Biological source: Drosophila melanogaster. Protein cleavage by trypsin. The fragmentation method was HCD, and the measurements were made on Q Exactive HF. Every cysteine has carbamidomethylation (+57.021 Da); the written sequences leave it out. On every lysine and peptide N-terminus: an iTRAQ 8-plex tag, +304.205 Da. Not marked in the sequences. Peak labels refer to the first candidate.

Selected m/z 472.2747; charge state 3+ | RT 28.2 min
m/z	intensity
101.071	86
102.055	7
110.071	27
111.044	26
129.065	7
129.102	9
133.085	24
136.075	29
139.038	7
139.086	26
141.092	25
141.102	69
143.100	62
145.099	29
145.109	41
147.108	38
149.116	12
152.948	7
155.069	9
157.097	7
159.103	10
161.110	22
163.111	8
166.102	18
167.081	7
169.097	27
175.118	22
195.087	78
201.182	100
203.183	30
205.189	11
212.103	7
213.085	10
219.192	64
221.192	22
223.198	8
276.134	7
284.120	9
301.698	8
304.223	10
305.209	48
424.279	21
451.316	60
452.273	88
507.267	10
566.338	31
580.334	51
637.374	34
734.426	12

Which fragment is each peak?
m/z 451.316: y1
m/z 566.338: y2
m/z 637.374: y3
m/z 734.426: y4
m/z 452.273: b1
m/z 580.334: b2
m/z 424.279: a1
m/z 284.120: PAD internal
m/z 101.071: Q immonium
m/z 305.209: cleaved tag

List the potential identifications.
#1 FQTPADK, 0.99

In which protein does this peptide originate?
Large ribosomal subunit protein uL3 (RpL3, O16797), residues 379 to 385; the same sequence is also encoded elsewhere (other genes: 2).

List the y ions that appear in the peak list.
y1, y2, y3 and y4.

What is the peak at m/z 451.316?
The identity of the m/z 451.316 peak is y1: the last residue (K), charge 1+.